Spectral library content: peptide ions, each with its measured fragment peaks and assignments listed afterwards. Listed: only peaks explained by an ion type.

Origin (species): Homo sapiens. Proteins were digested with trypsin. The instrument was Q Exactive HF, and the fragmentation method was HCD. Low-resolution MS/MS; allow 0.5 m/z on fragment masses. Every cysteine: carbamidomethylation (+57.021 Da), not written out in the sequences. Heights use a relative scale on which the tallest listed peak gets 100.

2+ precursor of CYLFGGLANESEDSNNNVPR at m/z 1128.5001
<peaks>
133.00  20 a1
136.12  18 imm Y
175.13  52 y1
255.29  20 y2-NH3
272.25  40 y2
296.12  100 a2
324.08  68 b2
437.22  55 b3
723.34  24 y13^2+
794.38  19 b7-NH3
800.49  70 y7
915.56  28 y8
1131.59  56 y10
1260.55  17 y11
1374.69  28 y12
1445.67  31 y13
</peaks>
Chance of being right: 0.99